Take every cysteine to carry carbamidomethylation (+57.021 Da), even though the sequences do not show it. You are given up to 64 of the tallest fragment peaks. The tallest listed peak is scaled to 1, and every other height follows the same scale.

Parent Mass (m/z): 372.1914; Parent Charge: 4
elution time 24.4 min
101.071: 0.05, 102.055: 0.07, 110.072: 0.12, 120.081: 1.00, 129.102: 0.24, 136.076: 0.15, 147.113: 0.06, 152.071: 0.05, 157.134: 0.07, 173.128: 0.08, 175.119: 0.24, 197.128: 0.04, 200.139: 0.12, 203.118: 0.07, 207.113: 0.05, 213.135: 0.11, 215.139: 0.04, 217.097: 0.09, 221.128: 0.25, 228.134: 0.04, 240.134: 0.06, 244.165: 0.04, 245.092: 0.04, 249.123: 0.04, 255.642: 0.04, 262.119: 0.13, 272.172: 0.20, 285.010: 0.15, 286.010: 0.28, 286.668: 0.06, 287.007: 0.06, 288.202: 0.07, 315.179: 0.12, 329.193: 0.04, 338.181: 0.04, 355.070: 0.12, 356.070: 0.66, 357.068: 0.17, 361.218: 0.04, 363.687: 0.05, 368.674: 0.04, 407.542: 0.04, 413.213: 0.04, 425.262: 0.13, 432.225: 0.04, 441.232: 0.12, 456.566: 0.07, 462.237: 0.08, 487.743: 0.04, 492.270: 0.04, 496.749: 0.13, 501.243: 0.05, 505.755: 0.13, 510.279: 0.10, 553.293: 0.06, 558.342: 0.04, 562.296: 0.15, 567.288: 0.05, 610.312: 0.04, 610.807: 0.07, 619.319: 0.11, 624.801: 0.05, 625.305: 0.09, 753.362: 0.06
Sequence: TFNLEKQN[+0.9840]HTPR 90%; else TFNLEKQ[+0.9840]NHTPR 5%
Same sequence; the site is what is uncertain.
Molecular formula: C64H100N20O21; Theoretical neutral mass: 1484.7372 Da; Share of listed intensity explained: 51%; Source protein: Non-POU domain-containing octamer-binding protein (NONO, Q15233); Residues: 6-17; Protein's organism: Homo sapiens; Order taken from the database: H9-T10
Fragment ions (first sequence):
101.07 Q immonium
102.06 E immonium
110.07 H immonium
120.08 F immonium
175.12 y1
200.14 int(NL-CO)
221.13 a2
228.13 int(NL)
249.12 b2
255.64 y4++
262.12 int(FN)
272.17 y2
368.67 y6-NH3++
413.21 y10+++
432.23 y7-H2O++
441.23 y7++
462.24 y11+++
492.27 y4-H2O
496.75 y8-H2O++
505.76 y8++
510.28 y4
553.29 y9-H2O++
562.30 y9++
610.31 y10-H2O++
610.81 y10-NH3++
619.32 y10++
625.31 y5
753.36 y6

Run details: Species sampled: Homo sapiens. Sample conditions: strain: HEK293T; medium: DMEM with 10% fetal calf serum and 2 mM glutamine; method: Q Exactive, HCD, label-free. Protease for the digest: trypsin. The spectra were recorded with HCD fragmentation.